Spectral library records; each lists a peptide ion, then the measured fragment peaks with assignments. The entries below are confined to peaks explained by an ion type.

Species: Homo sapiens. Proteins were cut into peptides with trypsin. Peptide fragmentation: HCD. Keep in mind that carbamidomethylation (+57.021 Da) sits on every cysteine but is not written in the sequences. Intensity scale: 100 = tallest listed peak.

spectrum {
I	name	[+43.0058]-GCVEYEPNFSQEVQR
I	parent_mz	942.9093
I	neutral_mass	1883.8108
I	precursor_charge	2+
| MZ | rel_int (%) | assignment |
| ---: | ---: | ---: |
| 133.04 | 10 | immonium C(cam) |
| 136.08 | 16 | immonium Y |
| 175.12 | 21 | y(1) |
| 201.12 | 5 | int(VE-CO) |
| 212.10 | 6 | int(PN) |
| 229.12 | 14 | int(VE) |
| 261.07 | 59 | b(2) |
| 293.11 | 3 | int(EY) |
| 303.18 | 4 | y(2) |
| 332.14 | 4 | a(3) |
| 360.13 | 53 | b(3) |
| 389.15 | 7 | int(CVE) |
| 402.25 | 11 | y(3) |
| 489.18 | 25 | b(4) |
| 531.29 | 3 | y(4) |
| 746.38 | 14 | y(6) |
| 893.45 | 4 | y(7) |
| 1087.52 | 15 | y(9)-NH3 |
| 1104.54 | 100 | y(9) |
| 1233.58 | 16 | y(10) |
| 1234.58 | 19 | y(10) isotope |
| 1396.65 | 23 | y(11) |
}
Confidence: 0.99